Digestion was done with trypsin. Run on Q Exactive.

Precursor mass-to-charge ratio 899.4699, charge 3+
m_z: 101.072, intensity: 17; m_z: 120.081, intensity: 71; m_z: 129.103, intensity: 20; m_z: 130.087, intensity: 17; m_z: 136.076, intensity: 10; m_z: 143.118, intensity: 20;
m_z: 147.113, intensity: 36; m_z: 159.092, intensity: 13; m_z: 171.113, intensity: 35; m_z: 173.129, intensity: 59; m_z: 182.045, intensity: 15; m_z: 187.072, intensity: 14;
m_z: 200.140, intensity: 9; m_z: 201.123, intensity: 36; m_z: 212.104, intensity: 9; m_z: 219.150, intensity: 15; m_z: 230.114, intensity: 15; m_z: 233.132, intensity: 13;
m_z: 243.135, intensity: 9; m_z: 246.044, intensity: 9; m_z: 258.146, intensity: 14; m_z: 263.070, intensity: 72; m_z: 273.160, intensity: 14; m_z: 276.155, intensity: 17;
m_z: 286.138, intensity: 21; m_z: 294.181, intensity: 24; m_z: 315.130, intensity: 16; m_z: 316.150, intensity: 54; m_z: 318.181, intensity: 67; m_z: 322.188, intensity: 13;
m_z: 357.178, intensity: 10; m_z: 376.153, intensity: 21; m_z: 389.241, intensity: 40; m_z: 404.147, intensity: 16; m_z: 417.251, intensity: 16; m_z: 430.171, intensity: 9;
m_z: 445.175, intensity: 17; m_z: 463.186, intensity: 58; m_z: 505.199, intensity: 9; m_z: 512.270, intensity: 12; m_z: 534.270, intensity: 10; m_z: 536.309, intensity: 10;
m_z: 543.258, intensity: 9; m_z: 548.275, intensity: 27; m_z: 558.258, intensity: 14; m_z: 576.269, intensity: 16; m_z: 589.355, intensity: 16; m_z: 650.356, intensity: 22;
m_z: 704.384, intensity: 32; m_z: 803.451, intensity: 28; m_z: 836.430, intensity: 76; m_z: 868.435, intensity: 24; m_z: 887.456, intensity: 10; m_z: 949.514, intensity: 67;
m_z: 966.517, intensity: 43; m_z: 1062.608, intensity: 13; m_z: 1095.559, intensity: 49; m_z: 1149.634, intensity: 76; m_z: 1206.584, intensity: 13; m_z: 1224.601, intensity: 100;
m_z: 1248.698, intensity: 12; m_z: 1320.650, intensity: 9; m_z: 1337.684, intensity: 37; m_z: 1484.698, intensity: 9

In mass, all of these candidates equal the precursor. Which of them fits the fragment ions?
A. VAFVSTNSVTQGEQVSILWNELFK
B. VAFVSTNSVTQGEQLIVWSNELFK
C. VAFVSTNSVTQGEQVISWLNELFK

A = VAFVSTNSVTQGEQVSILWNELFK.

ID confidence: very strong
Peak identities: 147.113 (y1), 294.181 (y2), 536.309 (y4), 650.356 (y5), 836.430 (y6), 949.514 (y7), 1062.608 (y8), 1149.634 (y9), 1248.698 (y10), 171.113 (b2), 318.181 (b3), 417.251 (b4), 1320.650 (b13), 129.103 (y1-H2O), 130.087 (y1-NH3), 887.456 (b9-H2O), 143.118 (a2), 315.130 (internal QGE), 357.178 (internal EQV), 430.171 (internal WNE), 543.258 (internal LWNE), 101.072 (Imm-Q), 120.081 (Imm-F), 159.092 (Imm-W)